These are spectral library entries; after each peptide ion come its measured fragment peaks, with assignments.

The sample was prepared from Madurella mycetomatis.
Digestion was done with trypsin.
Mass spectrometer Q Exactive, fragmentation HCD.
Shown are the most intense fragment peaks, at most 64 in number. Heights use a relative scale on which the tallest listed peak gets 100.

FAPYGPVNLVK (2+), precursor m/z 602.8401
m/z: 141.102; ab: 8
m/z: 147.112; ab: 19; assignment: y1
m/z: 155.081; ab: 10
m/z: 159.091; ab: 10
m/z: 169.133; ab: 23
m/z: 173.128; ab: 9
m/z: 175.119; ab: 23
m/z: 191.118; ab: 37; assignment: a2
m/z: 197.128; ab: 16
m/z: 199.180; ab: 22
m/z: 200.139; ab: 10
m/z: 201.123; ab: 17
m/z: 212.102; ab: 7
m/z: 214.117; ab: 7
m/z: 219.113; ab: 11; assignment: b2
m/z: 219.133; ab: 12
m/z: 227.175; ab: 8
m/z: 228.098; ab: 8
m/z: 228.134; ab: 16
m/z: 230.113; ab: 13
m/z: 233.128; ab: 100
m/z: 244.128; ab: 10
m/z: 246.181; ab: 11; assignment: y2
m/z: 254.149; ab: 17; assignment: internal GPV
m/z: 261.123; ab: 24
m/z: 289.133; ab: 7
m/z: 311.170; ab: 23; assignment: internal PVN
m/z: 318.147; ab: 21; assignment: internal PYG
m/z: 327.202; ab: 11; assignment: internal VNL
m/z: 341.182; ab: 8
m/z: 358.172; ab: 11
m/z: 359.192; ab: 10
m/z: 359.264; ab: 8; assignment: y3
m/z: 368.194; ab: 11; assignment: internal GPVN
m/z: 396.260; ab: 8
m/z: 424.257; ab: 21; assignment: internal PVNL
m/z: 436.255; ab: 12
m/z: 453.282; ab: 12
m/z: 462.252; ab: 16
m/z: 464.255; ab: 21
m/z: 471.255; ab: 11
m/z: 473.307; ab: 27; assignment: y4
m/z: 481.276; ab: 19
m/z: 493.784; ab: 10; assignment: y9++
m/z: 514.266; ab: 13; assignment: internal PYGPV
m/z: 531.254; ab: 7
m/z: 535.323; ab: 14
m/z: 552.352; ab: 9
m/z: 563.319; ab: 15
m/z: 599.319; ab: 11
m/z: 611.281; ab: 20
m/z: 628.309; ab: 19; assignment: internal PYGPVN
m/z: 662.364; ab: 9
m/z: 669.427; ab: 27; assignment: y6
m/z: 724.364; ab: 8
m/z: 726.453; ab: 86; assignment: y7
m/z: 741.393; ab: 20
m/z: 743.412; ab: 9
m/z: 777.395; ab: 10
m/z: 872.484; ab: 7; assignment: y8-NH3
m/z: 889.514; ab: 49; assignment: y8
m/z: 892.408; ab: 10
m/z: 893.421; ab: 12
m/z: 986.567; ab: 15; assignment: y9
Confidence: 0.99

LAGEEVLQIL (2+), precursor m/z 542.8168
m/z: 185.128; ab: 25; assignment: b2
m/z: 187.072; ab: 74
m/z: 197.129; ab: 24
m/z: 241.083; ab: 22
m/z: 242.150; ab: 87; assignment: b3
m/z: 245.185; ab: 35; assignment: y2
m/z: 258.109; ab: 45; assignment: internal AGE
m/z: 259.093; ab: 39
m/z: 316.114; ab: 75; assignment: internal GEE
m/z: 343.199; ab: 28; assignment: a4
m/z: 351.172; ab: 25
m/z: 355.235; ab: 36; assignment: y3-H2O
m/z: 355.669; ab: 26
m/z: 371.193; ab: 30; assignment: b4
m/z: 387.151; ab: 55; assignment: internal AGEE
m/z: 441.202; ab: 30
m/z: 458.220; ab: 26
m/z: 500.238; ab: 37; assignment: b5
m/z: 554.285; ab: 53
m/z: 571.315; ab: 41
m/z: 599.305; ab: 100; assignment: b6
Confidence: 0.99

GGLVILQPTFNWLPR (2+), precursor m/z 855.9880
m/z: 141.410; ab: 3
m/z: 159.091; ab: 4; assignment: immonium W
m/z: 159.360; ab: 3
m/z: 169.097; ab: 3
m/z: 171.112; ab: 3; assignment: internal GL
m/z: 174.271; ab: 3
m/z: 175.119; ab: 7; assignment: y1
m/z: 183.112; ab: 6
m/z: 185.164; ab: 5; assignment: internal LV-CO
m/z: 193.216; ab: 3
m/z: 199.107; ab: 5; assignment: internal PT
m/z: 199.181; ab: 5
m/z: 200.139; ab: 4; assignment: a3
m/z: 213.159; ab: 7; assignment: internal LV
m/z: 218.754; ab: 3
m/z: 227.102; ab: 8
m/z: 228.134; ab: 62; assignment: b3
m/z: 231.098; ab: 3
m/z: 242.150; ab: 7; assignment: internal LQ
m/z: 255.144; ab: 9; assignment: y2-NH3
m/z: 272.171; ab: 15; assignment: y2
m/z: 281.223; ab: 6
m/z: 282.181; ab: 5
m/z: 296.196; ab: 6
m/z: 299.207; ab: 22; assignment: a4
m/z: 313.223; ab: 8
m/z: 320.418; ab: 4
m/z: 326.850; ab: 3
m/z: 327.202; ab: 38; assignment: b4
m/z: 341.218; ab: 11
m/z: 367.271; ab: 4
m/z: 395.266; ab: 12
m/z: 412.292; ab: 11; assignment: a5
m/z: 424.259; ab: 5
m/z: 440.286; ab: 15; assignment: b5
m/z: 460.218; ab: 6; assignment: internal PTFN
m/z: 537.332; ab: 5
m/z: 571.336; ab: 5; assignment: y4
m/z: 612.249; ab: 5
m/z: 646.295; ab: 6; assignment: internal PTFNW
m/z: 685.385; ab: 6; assignment: y5
m/z: 742.359; ab: 4
m/z: 933.493; ab: 8; assignment: y7
m/z: 1013.531; ab: 7; assignment: y8-NH3
m/z: 1030.547; ab: 100; assignment: y8
m/z: 1103.990; ab: 5
m/z: 1140.577; ab: 7
m/z: 1141.577; ab: 16; assignment: y9-NH3
m/z: 1158.608; ab: 30; assignment: y9
m/z: 1206.619; ab: 5
m/z: 1257.395; ab: 5
m/z: 1271.693; ab: 40; assignment: y10
m/z: 1384.783; ab: 16; assignment: y11
Confidence: 0.99

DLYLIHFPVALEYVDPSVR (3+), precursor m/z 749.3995
m/z: 149.018; ab: 2
m/z: 157.134; ab: 3; assignment: internal AL-CO
m/z: 175.119; ab: 8; assignment: y1
m/z: 185.092; ab: 2; assignment: internal PS
m/z: 185.129; ab: 3; assignment: internal AL
m/z: 187.143; ab: 3
m/z: 197.128; ab: 3; assignment: internal PV
m/z: 201.088; ab: 2
m/z: 201.123; ab: 9; assignment: a2
m/z: 211.143; ab: 2
m/z: 216.088; ab: 2
m/z: 229.119; ab: 7; assignment: b2
m/z: 235.144; ab: 6
m/z: 243.134; ab: 3; assignment: internal LE
m/z: 248.393; ab: 2
m/z: 251.153; ab: 3
m/z: 253.561; ab: 2
m/z: 257.141; ab: 3; assignment: internal HF-CO
m/z: 266.149; ab: 2
m/z: 268.165; ab: 2; assignment: internal PVA
m/z: 285.064; ab: 3
m/z: 285.134; ab: 7; assignment: internal HF
m/z: 364.238; ab: 3
m/z: 392.181; ab: 10; assignment: b3
m/z: 440.261; ab: 7; assignment: y4-H2O
m/z: 441.245; ab: 5; assignment: y4-NH3
m/z: 458.272; ab: 100; assignment: y4
m/z: 458.337; ab: 5
m/z: 504.994; ab: 3
m/z: 505.262; ab: 11; assignment: b4
m/z: 516.314; ab: 3
m/z: 559.101; ab: 3
m/z: 573.297; ab: 8; assignment: y5
m/z: 593.188; ab: 3
m/z: 672.370; ab: 5; assignment: y6
m/z: 674.367; ab: 4
m/z: 746.195; ab: 3
m/z: 755.404; ab: 14; assignment: b6
m/z: 835.429; ab: 12; assignment: y7
m/z: 874.485; ab: 5; assignment: a7
m/z: 902.476; ab: 14; assignment: b7
m/z: 964.472; ab: 6; assignment: y8
m/z: 965.475; ab: 6; assignment: y8 13C
m/z: 1005.492; ab: 3
m/z: 1077.562; ab: 4; assignment: y9
m/z: 1169.629; ab: 7; assignment: b10
m/z: 1262.975; ab: 3
m/z: 1329.167; ab: 4
m/z: 2142.400; ab: 4
Confidence: 0.99

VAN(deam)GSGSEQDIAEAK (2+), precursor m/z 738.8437
m/z: 143.118; ab: 60; assignment: a2
m/z: 145.061; ab: 31; assignment: internal GS
m/z: 147.113; ab: 34; assignment: y1
m/z: 171.113; ab: 31; assignment: b2
m/z: 173.056; ab: 24; assignment: internal N(deam)G
m/z: 187.071; ab: 11; assignment: internal AN(deam)
m/z: 199.071; ab: 9; assignment: internal SE-H2O
m/z: 200.139; ab: 9; assignment: y2-H2O
m/z: 201.087; ab: 13; assignment: internal AE
m/z: 201.123; ab: 10; assignment: y2-NH3
m/z: 214.083; ab: 15; assignment: internal SGS-H2O
m/z: 217.082; ab: 7; assignment: internal SE
m/z: 218.150; ab: 82; assignment: y2
m/z: 232.092; ab: 13; assignment: internal SGS
m/z: 240.098; ab: 7
m/z: 242.077; ab: 17; assignment: internal N(deam)GS-H2O
m/z: 244.093; ab: 23; assignment: internal QD
m/z: 260.087; ab: 17; assignment: internal N(deam)GS
m/z: 271.103; ab: 7
m/z: 272.124; ab: 8; assignment: internal AEA
m/z: 285.120; ab: 11
m/z: 299.099; ab: 14
m/z: 313.116; ab: 13
m/z: 329.182; ab: 38; assignment: y3-H2O
m/z: 343.124; ab: 10
m/z: 347.192; ab: 33; assignment: y3
m/z: 355.125; ab: 12; assignment: internal EQD-H2O
m/z: 357.177; ab: 7; assignment: internal QDI
m/z: 368.120; ab: 7
m/z: 373.136; ab: 10; assignment: internal EQD
m/z: 386.130; ab: 11
m/z: 418.230; ab: 100; assignment: y4
m/z: 460.167; ab: 15; assignment: internal SEQD
m/z: 479.152; ab: 8
m/z: 497.165; ab: 11
m/z: 515.175; ab: 10
m/z: 517.187; ab: 12
m/z: 531.314; ab: 51; assignment: y5
m/z: 539.245; ab: 9
m/z: 555.239; ab: 7
m/z: 586.211; ab: 10
m/z: 604.220; ab: 15
m/z: 643.232; ab: 11
m/z: 646.342; ab: 48; assignment: y6
m/z: 661.243; ab: 12
m/z: 689.309; ab: 8; assignment: y14++
m/z: 757.376; ab: 25; assignment: y7-NH3
m/z: 758.254; ab: 9
m/z: 774.406; ab: 40; assignment: y7
m/z: 776.264; ab: 20
m/z: 829.293; ab: 7
m/z: 847.301; ab: 15
m/z: 871.344; ab: 8
m/z: 885.432; ab: 11; assignment: y8-H2O
m/z: 889.348; ab: 7
m/z: 903.442; ab: 39; assignment: y8
m/z: 960.389; ab: 8
m/z: 990.475; ab: 40; assignment: y9
m/z: 1047.495; ab: 66; assignment: y10
m/z: 1134.530; ab: 27; assignment: y11
m/z: 1191.550; ab: 32; assignment: y12
m/z: 1288.564; ab: 7; assignment: y13-H2O
m/z: 1289.562; ab: 8; assignment: y13-H2O 13C
m/z: 1306.580; ab: 32; assignment: y13
Confidence: 0.99